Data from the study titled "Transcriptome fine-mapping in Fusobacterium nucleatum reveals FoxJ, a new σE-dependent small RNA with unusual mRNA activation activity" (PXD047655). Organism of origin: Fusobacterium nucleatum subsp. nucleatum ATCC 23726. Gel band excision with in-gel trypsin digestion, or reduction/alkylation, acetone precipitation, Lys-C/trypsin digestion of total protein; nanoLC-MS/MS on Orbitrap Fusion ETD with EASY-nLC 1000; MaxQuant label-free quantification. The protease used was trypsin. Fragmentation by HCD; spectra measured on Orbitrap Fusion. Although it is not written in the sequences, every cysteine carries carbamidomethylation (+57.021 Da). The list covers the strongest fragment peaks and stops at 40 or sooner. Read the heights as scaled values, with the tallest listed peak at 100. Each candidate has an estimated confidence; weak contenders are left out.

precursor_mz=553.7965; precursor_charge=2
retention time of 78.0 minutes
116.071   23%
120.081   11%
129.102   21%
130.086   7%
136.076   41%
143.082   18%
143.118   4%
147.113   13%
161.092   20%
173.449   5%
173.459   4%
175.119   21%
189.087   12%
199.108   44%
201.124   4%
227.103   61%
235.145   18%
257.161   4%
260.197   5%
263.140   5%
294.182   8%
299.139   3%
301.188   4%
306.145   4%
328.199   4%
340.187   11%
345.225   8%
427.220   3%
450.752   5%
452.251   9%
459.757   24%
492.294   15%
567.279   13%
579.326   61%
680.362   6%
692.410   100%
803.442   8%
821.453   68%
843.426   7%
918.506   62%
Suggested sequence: STPELSFAVR, firm, 99%
Monoisotopic mass: 1105.5768 Da
Precursor error: +1.5 ppm
Explained intensity: 72%
Bond coverage: 7 of 9
Protein: Phosphoglucomutase/phosphomannomutase, alpha/beta/alpha domain II (pgm, D5RAG9)
Residues: 142-151
Protein's organism: Fusobacterium nucleatum
Measured neutral mass: 1105.578 Da
Matched peaks:
175.119: y1
345.225: y3
492.294: y4
579.326: y5
692.410: y6
821.453: y7
918.506: y8
459.757: y8^2
189.087: b2
257.161: y2-NH3
328.199: y3-NH3
803.442: y7-H2O
450.752: y8-H2O^2
161.092: a2
199.108: internal TP
201.124: internal LS
227.103: internal PE
306.145: internal SFA
340.187: internal PEL
427.220: internal PELS
120.081: imm(F)